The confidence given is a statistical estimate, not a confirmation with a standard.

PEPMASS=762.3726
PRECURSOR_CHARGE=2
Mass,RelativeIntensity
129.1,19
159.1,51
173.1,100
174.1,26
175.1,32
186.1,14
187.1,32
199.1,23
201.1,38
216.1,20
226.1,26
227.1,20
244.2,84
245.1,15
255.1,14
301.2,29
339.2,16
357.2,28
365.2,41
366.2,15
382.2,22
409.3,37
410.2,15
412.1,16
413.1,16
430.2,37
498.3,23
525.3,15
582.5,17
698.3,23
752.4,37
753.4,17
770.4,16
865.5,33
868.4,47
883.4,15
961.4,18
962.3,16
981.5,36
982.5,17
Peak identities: y2 244.2 | y4 498.3 | y6 698.3 | y8 868.4 | y9 981.5 | b2 187.1 | b3 301.2 | b4 430.2 | y1-H2O 129.1 | y2-H2O 226.1 | y7-H3PO4^2+ 357.2 | y8-H3PO4 770.4 | y9-H3PO4 883.4 | b4-H2O 412.1 | b4-NH3 413.1 | b5-H2O 525.3 | a2 159.1 | y9 isotope 982.5
What it could be:
- SVNEILGLAESS[Phospho]PK: likely
- SVNEILGLAES[Phospho]SPK: unlikely
The peaks do not settle the modification site.
Protein: Caspase activity and apoptosis inhibitor 1 (Caap1, Q8VDY9); Residues: 296-309; Protein's organism: Mus musculus; Observed mass: 1522.731 Da

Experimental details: The sample was sourced from Mus musculus. Instrument | Orbitrap Fusion Lumos. Low-resolution MS/MS; allow 0.5 m/z on fragment masses.